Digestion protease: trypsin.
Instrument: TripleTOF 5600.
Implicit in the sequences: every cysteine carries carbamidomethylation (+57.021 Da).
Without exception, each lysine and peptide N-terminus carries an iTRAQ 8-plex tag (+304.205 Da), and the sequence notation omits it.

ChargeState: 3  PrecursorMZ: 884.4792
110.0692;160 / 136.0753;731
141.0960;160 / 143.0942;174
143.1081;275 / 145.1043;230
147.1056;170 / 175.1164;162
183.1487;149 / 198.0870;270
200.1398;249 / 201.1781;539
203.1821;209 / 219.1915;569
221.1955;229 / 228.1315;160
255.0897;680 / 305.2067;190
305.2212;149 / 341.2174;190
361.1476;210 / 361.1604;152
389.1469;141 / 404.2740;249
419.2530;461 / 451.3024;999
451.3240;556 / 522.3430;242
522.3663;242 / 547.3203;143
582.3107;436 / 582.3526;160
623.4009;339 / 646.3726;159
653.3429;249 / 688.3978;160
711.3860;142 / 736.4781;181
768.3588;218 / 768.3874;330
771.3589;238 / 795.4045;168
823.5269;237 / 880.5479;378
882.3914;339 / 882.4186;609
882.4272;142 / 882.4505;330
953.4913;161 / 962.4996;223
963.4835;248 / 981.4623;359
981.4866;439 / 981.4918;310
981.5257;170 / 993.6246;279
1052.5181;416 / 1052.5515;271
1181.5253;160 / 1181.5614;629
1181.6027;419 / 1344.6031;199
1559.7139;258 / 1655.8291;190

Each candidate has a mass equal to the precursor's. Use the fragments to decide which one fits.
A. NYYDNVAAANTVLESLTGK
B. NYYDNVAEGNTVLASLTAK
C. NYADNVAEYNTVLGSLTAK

C, i.e. NYADNVAEYNTVLGSLTAK. b and y ion matches: 3 for A, 6 for B and 14 for C.

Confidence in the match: 99%
Labelled peaks: 451.3240 -> y1 | 623.4009 -> y3 | 736.4781 -> y4 | 823.5269 -> y5 | 880.5479 -> y6 | 993.6246 -> y7 | 419.2530 -> b1 | 582.3107 -> b2 | 768.3874 -> b4 | 882.4272 -> b5 | 981.4918 -> b6 | 1052.5181 -> b7 | 1181.5614 -> b8 | 1559.7139 -> b11 | 963.4835 -> b6-H2O | 953.4913 -> a6 | 136.0753 -> imm Y